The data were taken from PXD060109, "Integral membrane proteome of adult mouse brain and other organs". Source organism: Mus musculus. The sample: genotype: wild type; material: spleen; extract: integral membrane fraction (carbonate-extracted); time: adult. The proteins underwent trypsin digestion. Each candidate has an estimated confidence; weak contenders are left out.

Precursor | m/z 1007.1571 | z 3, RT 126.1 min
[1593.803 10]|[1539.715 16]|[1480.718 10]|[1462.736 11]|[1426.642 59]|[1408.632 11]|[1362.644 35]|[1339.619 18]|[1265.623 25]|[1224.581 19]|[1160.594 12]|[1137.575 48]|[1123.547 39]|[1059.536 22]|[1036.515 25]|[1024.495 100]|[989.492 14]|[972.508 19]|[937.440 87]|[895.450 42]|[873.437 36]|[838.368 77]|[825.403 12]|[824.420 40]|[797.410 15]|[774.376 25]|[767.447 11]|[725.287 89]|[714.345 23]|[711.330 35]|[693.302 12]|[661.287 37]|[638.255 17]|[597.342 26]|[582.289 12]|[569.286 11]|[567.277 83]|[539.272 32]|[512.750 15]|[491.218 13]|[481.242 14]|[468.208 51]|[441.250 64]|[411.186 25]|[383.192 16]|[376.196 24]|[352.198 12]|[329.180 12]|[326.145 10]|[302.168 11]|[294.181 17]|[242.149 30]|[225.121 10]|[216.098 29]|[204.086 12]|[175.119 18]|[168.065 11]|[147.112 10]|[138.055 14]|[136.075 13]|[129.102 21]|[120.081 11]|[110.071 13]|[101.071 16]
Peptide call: TLHETELAELQSQISDTSVVLSM[Oxidation]DNSR
Confidence: 0.99
Elemental formula: C124H207N35O50S | Theoretical neutral mass: 3018.4452 Da | Precursor error: +1.4 ppm | Intensity explained: 72% | Measured neutral mass: 3018.449 Da
Fragment annotation: y1 at 175.119, y3 at 376.196, y4 at 491.218, y5 at 638.255, y6 at 725.287, y7 at 838.368, y8 at 937.440, y9 at 1036.515, y10 at 1123.547, y11 at 1224.581, y12 at 1339.619, y13 at 1426.642, y14 at 1539.715, b3 at 352.198, b4 at 481.242, b5 at 582.289, b6 at 711.330, b7 at 824.420, b8 at 895.450, b9 at 1024.495, b9^2 at 512.750, b10 at 1137.575, b10^2 at 569.286, b11 at 1265.623, b13 at 1480.718, b14 at 1593.803, b14^2 at 797.410, y6-CH4SO at 661.287, y7-CH4SO at 774.376, y8-CH4SO at 873.437, y9-CH4SO at 972.508, y10-CH4SO at 1059.536, y11-CH4SO at 1160.594, y13-CH4SO at 1362.644, y13-H2O at 1408.632, y15-H2O^2 at 825.403, y18-H2O^2 at 989.492, b13-H2O at 1462.736, int(QS) at 216.098, int(LQ) at 242.149, int(LQS) at 329.180, immonium Q at 101.071, immonium H at 110.071